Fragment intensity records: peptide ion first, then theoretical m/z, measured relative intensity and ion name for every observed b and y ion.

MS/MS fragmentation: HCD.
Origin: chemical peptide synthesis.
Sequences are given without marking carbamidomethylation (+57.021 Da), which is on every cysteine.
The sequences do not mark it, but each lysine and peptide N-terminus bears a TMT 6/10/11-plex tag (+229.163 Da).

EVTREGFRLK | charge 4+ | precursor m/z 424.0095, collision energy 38
[245.184,2.00] = y2(2+)
[323.234,4.00] = y3(2+)
[358.219,23.00] = b4(2+)
[359.213,85.99] = b1
[376.276,100.00] = y1
[378.903,4.00] = y7(3+)
[396.768,7.00] = y4(2+)
[402.226,33.01] = b8(3+)
[412.586,5.00] = y8(3+)
[422.740,10.00] = b5(2+)
[425.279,60.99] = y5(2+)
[439.921,4.00] = b9(3+)
[445.608,30.00] = y9(3+)
[451.251,32.01] = b6(2+)
[458.281,49.00] = b2
[489.360,41.99] = y2
[489.800,54.98] = y6(2+)
[524.785,24.00] = b7(2+)
[559.329,36.01] = b3
[602.835,1.00] = b8(2+)

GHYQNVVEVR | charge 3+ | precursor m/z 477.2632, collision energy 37
[175.119,18.99] = y1
[212.629,12.00] = b2(2+)
[274.187,43.99] = y2
[287.192,15.00] = b1
[294.161,6.00] = b3(2+)
[358.190,29.00] = b4(2+)
[403.230,15.00] = y3
[415.211,27.00] = b5(2+)
[424.251,100.00] = b2
[464.746,6.00] = b6(2+)
[502.298,36.01] = y4
[587.314,28.00] = b3
[601.367,16.00] = y5
[715.410,33.01] = y6
[829.415,4.00] = b5
[843.468,9.00] = y7
[1006.532,2.00] = y8

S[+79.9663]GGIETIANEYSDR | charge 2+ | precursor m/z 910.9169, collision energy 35
[175.119,100.00] = y1
[290.146,4.00] = y2
[377.178,7.00] = y3
[397.169,25.00] = b1
[511.211,8.00] = b3
[540.241,36.01] = y4
[624.296,12.00] = b4
[669.284,7.00] = y5
[753.338,10.00] = b5
[783.327,9.00] = y6
[854.364,25.00] = y7
[967.448,11.00] = y8
[1068.496,18.99] = y9
[1152.550,3.00] = b9
[1197.538,18.01] = y10
[1310.622,4.00] = y11
[1367.644,6.00] = y12
[1424.665,17.00] = y13
[1531.688,4.00] = b12